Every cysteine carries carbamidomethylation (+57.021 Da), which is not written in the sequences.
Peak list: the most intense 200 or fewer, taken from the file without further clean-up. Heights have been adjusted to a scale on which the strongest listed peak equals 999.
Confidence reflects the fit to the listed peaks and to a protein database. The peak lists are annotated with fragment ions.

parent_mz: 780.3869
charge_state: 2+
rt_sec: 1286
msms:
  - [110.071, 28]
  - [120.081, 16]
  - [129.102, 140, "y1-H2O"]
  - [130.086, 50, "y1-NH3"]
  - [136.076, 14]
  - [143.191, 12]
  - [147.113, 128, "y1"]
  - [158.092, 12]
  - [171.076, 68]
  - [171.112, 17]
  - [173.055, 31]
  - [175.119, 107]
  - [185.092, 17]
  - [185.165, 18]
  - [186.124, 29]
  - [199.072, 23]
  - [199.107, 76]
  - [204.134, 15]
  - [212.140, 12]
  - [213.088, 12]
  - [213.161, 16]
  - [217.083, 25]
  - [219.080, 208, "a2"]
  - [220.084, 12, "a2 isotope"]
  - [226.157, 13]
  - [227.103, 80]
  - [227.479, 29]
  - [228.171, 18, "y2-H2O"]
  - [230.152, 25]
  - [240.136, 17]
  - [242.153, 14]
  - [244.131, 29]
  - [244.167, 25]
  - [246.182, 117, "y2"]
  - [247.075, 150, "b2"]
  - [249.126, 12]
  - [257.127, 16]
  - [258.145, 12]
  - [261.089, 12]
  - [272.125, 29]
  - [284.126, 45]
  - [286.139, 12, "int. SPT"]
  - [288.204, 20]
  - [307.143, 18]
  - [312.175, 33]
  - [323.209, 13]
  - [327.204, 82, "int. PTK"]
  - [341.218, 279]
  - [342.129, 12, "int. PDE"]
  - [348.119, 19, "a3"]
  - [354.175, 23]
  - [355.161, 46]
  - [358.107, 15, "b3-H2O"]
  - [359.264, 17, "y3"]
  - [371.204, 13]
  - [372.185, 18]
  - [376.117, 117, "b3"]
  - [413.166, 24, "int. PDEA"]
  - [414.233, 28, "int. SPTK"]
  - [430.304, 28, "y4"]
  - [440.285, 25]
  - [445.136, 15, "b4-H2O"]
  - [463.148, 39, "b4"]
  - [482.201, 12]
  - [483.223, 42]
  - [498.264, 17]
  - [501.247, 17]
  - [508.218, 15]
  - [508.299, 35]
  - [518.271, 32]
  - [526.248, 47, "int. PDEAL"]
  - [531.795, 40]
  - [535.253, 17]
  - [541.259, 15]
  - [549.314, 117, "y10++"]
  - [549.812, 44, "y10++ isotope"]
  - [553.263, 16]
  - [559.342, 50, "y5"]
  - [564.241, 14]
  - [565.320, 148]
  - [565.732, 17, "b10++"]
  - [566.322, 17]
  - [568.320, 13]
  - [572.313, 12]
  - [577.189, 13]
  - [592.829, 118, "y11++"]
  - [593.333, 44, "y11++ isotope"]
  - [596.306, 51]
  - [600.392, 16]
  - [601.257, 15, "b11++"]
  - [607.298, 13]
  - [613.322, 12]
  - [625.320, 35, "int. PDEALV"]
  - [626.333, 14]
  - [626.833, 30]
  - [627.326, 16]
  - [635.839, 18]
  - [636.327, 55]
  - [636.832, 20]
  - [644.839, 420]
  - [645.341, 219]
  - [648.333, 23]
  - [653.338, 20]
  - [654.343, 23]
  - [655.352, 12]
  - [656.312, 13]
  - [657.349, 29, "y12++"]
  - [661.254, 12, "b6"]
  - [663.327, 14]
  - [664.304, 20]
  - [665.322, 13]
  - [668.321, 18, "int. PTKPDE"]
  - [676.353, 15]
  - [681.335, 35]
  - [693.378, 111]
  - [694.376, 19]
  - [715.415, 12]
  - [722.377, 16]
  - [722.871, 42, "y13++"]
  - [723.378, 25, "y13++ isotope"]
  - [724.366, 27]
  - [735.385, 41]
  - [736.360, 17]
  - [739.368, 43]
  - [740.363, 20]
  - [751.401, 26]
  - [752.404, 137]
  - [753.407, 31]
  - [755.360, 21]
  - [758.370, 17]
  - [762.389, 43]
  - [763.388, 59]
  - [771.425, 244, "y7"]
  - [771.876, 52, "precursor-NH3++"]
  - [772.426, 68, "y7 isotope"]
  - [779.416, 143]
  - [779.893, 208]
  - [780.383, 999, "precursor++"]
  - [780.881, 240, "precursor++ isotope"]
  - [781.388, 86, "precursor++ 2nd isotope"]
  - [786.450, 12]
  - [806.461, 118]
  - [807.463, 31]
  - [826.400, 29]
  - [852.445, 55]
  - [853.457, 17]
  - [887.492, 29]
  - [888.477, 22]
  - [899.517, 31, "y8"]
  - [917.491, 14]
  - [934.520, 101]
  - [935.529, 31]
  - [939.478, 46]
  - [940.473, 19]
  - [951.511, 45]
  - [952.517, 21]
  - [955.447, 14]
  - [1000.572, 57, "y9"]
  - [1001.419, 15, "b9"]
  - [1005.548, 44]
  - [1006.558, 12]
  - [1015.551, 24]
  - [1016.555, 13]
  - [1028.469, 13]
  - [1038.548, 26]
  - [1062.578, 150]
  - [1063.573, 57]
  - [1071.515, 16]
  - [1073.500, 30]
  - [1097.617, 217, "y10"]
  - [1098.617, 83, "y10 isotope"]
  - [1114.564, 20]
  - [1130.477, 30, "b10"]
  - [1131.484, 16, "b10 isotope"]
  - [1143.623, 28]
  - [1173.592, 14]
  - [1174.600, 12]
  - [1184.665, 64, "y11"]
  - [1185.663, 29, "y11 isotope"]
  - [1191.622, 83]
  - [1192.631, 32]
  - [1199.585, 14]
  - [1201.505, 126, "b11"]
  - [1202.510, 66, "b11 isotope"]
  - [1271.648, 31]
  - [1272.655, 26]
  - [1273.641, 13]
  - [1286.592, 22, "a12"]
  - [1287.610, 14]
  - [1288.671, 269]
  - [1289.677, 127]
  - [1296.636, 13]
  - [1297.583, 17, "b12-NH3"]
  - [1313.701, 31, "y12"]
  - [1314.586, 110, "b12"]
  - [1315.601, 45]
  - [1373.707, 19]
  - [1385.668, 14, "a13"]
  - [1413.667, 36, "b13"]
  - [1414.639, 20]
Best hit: DMESPTKPDEALVK
Chance of being right: 99%
Runners-up: none found
Mods: none; Molecular formula: C66H110N16O25S; Theoretical neutral mass: 1558.7549 Da; Error: +2.8 ppm; Source protein: Microtubule-associated protein 4 (MAP4, P36225); Taxon: Bos taurus; Precursor neutral mass: 1558.759 Da
Probable co-eluting peptide: GKTEQQTADQLLAR (2+), giving 175.119 (y1), 186.124 (b2), 786.450 (y7), 887.492 (y8), 1015.551 (y9), 1272.655 (y11), 1373.707 (y12)

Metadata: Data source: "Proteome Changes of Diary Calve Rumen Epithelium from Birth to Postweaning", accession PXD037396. The sample originates from Bos taurus. Sample details: strain: Holstein; material: rumen epithelium. The digestion used trypsin. Instrument and fragmentation method: Q Exactive HF, HCD.